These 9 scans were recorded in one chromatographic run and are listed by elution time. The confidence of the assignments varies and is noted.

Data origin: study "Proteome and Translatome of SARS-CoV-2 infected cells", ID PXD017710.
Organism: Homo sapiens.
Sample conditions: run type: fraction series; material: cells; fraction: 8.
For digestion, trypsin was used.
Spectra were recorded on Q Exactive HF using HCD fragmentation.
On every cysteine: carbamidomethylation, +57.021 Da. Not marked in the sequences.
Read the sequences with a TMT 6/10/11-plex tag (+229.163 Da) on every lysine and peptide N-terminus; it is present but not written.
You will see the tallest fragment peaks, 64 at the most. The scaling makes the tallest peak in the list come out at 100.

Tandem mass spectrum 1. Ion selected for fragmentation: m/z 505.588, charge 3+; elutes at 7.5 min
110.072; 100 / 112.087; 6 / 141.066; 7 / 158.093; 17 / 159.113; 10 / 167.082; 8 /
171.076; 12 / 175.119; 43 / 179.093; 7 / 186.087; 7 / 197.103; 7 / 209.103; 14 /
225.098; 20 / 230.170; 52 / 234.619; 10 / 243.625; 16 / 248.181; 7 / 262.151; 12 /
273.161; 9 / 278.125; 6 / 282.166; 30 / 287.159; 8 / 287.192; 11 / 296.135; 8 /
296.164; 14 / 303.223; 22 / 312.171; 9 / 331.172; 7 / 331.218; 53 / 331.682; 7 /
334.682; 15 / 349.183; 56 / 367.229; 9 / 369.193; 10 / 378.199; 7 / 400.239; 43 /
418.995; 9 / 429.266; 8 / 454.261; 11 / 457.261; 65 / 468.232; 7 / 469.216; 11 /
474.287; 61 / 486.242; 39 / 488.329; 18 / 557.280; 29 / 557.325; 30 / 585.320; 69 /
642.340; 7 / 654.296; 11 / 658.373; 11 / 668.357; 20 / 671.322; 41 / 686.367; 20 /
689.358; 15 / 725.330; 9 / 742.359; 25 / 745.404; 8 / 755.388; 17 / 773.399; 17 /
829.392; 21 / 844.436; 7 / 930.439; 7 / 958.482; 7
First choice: no peptide assigned

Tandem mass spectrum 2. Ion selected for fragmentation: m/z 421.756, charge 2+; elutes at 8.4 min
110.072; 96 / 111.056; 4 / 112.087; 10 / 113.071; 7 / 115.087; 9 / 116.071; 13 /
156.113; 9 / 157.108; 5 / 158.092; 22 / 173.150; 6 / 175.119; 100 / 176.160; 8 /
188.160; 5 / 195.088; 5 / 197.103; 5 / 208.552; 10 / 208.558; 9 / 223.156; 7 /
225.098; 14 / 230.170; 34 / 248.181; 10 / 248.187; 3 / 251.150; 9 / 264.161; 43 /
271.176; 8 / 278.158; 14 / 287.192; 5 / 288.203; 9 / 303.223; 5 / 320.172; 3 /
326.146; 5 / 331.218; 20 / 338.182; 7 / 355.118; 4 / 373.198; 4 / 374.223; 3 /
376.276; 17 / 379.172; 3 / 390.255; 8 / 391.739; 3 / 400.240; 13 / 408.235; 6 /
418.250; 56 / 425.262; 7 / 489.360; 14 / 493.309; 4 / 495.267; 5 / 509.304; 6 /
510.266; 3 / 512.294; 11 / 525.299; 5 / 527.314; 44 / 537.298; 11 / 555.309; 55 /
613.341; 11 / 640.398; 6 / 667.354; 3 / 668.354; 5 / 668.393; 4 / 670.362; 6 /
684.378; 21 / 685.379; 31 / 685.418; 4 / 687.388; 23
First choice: unidentified

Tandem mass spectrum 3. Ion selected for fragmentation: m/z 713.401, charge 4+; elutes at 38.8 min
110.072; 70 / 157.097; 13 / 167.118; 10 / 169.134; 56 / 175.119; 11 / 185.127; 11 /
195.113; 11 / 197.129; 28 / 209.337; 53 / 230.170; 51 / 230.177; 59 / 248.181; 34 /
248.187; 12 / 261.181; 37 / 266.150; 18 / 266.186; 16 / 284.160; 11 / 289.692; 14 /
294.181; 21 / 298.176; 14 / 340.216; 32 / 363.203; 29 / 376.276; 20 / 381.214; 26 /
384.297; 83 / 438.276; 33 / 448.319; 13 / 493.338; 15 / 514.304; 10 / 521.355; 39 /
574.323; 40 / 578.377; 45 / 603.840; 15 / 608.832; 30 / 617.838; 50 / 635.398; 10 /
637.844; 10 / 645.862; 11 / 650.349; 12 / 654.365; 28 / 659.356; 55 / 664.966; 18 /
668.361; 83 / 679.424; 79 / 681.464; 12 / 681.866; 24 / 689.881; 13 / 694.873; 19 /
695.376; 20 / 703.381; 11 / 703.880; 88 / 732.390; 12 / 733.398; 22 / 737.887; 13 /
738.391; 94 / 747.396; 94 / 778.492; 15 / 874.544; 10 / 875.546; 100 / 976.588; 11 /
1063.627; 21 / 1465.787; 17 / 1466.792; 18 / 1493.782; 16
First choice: unassigned

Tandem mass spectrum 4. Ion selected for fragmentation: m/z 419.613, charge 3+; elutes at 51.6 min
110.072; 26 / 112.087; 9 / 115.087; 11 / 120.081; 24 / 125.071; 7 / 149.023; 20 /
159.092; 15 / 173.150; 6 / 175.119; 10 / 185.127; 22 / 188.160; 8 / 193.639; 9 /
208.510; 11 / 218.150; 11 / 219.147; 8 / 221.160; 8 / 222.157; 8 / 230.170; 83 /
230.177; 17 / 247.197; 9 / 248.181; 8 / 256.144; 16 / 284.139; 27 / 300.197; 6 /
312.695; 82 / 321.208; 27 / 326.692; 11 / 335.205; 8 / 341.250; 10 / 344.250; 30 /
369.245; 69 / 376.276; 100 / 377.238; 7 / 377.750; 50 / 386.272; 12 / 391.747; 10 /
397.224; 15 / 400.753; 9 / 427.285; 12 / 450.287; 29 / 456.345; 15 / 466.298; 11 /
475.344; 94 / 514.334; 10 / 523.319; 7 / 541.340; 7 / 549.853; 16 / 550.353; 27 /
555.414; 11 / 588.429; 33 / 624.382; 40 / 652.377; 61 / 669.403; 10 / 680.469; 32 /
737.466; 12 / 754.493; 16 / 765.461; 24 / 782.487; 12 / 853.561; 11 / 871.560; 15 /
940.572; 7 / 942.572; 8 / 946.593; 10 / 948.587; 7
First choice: unknown

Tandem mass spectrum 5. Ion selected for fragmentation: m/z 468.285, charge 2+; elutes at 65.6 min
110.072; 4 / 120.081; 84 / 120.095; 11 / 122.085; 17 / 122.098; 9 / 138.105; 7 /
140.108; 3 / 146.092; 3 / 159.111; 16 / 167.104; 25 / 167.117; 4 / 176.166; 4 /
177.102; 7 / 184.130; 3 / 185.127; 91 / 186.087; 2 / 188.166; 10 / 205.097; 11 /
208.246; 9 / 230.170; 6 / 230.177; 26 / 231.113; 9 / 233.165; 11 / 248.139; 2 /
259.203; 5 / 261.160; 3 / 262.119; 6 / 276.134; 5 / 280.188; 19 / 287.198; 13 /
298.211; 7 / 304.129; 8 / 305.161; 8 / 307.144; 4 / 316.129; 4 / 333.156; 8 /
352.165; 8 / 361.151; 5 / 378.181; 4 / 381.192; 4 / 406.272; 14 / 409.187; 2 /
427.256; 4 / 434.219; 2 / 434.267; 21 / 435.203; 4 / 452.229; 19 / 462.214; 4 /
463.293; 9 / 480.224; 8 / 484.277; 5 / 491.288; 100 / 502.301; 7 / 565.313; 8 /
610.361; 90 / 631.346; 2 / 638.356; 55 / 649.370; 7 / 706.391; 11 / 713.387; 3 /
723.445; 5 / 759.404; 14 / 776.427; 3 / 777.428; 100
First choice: none found

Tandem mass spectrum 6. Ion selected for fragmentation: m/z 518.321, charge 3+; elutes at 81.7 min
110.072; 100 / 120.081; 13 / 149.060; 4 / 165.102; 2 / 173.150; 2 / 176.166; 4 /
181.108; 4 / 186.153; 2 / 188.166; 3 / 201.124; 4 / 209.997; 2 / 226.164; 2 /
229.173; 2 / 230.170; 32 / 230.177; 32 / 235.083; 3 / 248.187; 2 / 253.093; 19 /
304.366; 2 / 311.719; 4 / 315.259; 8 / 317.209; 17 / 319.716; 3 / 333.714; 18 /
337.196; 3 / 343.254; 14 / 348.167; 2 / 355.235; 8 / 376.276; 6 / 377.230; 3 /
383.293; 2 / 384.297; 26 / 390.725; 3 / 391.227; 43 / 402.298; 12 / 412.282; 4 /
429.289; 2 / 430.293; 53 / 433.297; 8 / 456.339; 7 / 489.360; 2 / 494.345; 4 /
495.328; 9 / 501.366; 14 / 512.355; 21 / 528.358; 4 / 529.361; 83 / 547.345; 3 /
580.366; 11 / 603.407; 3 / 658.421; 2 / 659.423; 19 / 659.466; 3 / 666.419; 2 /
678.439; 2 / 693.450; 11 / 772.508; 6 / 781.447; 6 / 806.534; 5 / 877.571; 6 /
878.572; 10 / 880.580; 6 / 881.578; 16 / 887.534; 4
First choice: unidentified

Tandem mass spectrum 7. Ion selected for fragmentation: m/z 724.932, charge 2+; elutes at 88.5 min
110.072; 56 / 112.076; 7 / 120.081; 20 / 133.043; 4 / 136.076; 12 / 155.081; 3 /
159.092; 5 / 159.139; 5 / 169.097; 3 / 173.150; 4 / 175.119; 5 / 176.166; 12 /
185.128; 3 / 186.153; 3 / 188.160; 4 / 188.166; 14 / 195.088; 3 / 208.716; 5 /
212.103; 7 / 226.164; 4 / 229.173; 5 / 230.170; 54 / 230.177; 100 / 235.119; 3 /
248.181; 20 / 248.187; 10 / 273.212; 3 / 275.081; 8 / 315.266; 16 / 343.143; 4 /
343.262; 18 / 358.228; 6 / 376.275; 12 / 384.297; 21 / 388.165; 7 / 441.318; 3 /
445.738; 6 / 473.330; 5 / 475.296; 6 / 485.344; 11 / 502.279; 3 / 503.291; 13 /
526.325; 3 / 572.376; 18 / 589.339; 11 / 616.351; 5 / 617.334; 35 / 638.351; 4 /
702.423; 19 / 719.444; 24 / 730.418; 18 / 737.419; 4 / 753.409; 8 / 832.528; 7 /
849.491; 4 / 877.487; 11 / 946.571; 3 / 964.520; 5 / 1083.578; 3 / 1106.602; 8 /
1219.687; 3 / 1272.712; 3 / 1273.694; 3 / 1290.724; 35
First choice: CINIIETK, 0.30
Peak annotations: 133.04 -> immonium C(cam) | 230.17 -> whole tag | 376.28 -> y1+ | 475.30 -> a2+ | 503.29 -> b2+ | 589.34 -> a3+ | 617.33 -> b3+ | 702.42 -> y4-NH3+ | 719.44 -> y4+ | 730.42 -> b4+ | 832.53 -> y5+ | 946.57 -> y6+

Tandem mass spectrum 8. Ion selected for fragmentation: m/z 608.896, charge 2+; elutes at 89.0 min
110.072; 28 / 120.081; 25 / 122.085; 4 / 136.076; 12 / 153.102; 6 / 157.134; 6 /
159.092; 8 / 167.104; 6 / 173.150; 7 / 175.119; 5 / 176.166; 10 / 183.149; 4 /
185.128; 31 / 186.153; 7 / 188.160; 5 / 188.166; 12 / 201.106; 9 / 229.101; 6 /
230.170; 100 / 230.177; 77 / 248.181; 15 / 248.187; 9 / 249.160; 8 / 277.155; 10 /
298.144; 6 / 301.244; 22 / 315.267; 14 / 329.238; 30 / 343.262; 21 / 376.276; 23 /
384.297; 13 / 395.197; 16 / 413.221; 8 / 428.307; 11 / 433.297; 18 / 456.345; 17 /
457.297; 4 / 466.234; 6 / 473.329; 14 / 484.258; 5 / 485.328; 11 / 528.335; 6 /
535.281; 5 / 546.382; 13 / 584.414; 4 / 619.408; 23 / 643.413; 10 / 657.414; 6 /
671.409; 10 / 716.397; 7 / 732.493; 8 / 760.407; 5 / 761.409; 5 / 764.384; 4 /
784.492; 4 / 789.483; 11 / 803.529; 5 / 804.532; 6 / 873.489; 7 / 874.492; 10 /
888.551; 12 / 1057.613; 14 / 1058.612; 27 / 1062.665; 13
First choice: VVGWLGK, 0.80
Peak annotations: 159.09 -> immonium W | 230.17 -> whole tag | 301.24 -> a1+ | 329.24 -> b1+ | 376.28 -> y1+ | 428.31 -> b2+ | 433.30 -> y2+ | 485.33 -> b3+ | 546.38 -> y3+ | 643.41 -> a4+ | 671.41 -> b4+ | 784.49 -> b5+ | 789.48 -> y5+ | 888.55 -> y6+

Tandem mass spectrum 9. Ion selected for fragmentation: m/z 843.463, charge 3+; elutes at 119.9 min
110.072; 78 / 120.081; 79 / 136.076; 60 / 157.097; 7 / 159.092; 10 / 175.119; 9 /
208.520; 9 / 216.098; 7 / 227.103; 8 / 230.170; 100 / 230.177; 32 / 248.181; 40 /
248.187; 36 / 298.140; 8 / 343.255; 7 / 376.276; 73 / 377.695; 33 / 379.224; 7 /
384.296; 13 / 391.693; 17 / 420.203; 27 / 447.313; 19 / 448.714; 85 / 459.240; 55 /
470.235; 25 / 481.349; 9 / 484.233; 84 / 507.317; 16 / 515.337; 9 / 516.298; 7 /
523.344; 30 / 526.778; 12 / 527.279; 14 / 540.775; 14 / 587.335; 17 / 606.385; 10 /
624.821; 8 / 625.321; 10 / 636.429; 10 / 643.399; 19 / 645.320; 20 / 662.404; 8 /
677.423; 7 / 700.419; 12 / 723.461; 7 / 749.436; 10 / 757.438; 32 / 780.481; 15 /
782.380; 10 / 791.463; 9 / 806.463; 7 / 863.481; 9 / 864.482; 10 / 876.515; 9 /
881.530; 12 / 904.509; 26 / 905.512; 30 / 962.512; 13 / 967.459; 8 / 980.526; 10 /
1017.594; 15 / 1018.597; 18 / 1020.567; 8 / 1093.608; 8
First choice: not identified